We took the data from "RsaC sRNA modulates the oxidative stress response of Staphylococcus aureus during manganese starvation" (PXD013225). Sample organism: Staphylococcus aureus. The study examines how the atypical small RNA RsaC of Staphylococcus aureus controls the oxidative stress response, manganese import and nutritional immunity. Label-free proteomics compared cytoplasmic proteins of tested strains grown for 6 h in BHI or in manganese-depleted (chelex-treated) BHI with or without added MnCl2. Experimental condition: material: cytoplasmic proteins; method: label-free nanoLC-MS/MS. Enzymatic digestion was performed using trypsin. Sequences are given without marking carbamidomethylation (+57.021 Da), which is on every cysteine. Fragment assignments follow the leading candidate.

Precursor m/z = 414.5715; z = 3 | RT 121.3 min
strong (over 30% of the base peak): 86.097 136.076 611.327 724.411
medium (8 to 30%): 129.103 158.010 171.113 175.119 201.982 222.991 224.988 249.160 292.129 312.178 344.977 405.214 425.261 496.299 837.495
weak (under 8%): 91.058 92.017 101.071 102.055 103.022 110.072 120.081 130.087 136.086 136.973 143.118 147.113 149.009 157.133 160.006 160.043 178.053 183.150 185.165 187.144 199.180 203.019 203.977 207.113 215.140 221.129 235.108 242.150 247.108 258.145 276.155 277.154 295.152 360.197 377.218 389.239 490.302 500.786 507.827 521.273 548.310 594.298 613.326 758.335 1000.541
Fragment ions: y1 at 175.12 | y2 at 312.18 | y3 at 425.26 | y4 at 496.30 | y5 at 611.33 | y6 at 724.41 | y7 at 837.50 | y8++ at 500.79 | b2 at 171.11 | b3 at 242.15 | b4 at 405.21 | y2-NH3 at 295.15 | y5-NH3 at 594.30 | a2 at 143.12 | a4 at 377.22 | int(AY-CO) at 207.11 | int(AY) at 235.11 | int(YL-CO) at 249.16 | int(YL) at 277.15 | int(GAY) at 292.13 | immonium L/I at 86.10 | immonium H at 110.07 | immonium Y at 136.08
Candidates, best first: {"IGAYLIDAIHR": "confident, 99%"}
Cleavages seen: 9 of 10
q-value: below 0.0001